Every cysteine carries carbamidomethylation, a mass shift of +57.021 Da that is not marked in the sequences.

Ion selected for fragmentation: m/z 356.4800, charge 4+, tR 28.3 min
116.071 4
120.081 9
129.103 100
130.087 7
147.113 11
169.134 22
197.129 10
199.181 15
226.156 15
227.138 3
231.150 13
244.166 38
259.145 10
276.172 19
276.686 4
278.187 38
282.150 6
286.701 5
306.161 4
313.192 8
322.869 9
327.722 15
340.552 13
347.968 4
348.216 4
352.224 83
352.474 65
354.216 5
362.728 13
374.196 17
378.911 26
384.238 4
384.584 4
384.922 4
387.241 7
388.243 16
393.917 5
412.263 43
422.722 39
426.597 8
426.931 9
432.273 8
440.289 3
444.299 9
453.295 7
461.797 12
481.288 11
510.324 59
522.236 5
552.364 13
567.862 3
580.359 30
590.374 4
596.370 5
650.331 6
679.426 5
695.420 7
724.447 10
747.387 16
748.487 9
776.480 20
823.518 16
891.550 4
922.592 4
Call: KFKPVVQRPVPK - 99%
Mods: none
Calculated monoisotopic mass: 1421.8871 Da
Precursor error: +2.7 ppm
Bond coverage: 9 of 11
Organism: Homo sapiens
Residues the ladder does not order: Q7-R8, P9-V10
Identified fragments: 129.103 y_1-H2O | 352.224 parent-NH3++++ | 352.474 parent-NH3++++ iso1 | 510.324 y_9++ | 412.263 y_7++ | 244.166 y_2 | 580.359 internal-PVVQR | 276.172 b_2 | 823.518 y_7 | 226.156 y_2-H2O | 362.728 y_6++ | 340.552 y_9+++ | 461.797 y_8++ | 481.288 internal-VQRP | 147.113 y_1 | 259.145 b_2-NH3 | 724.447 y_6 | 120.081 F immonium | 432.273 y_11+++ | 130.087 y_1-NH3 | 387.241 b_3-NH3 | 393.917 b_10+++ | 354.216 y_6-NH3++ | 384.238 internal-VQR | 922.592 y_8 | 590.374 b_10++ | 440.289 y_4 | 227.138 y_2-NH3

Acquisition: Sample species: Homo sapiens. Proteins were subjected to digestion with trypsin. Ions fragmented via HCD.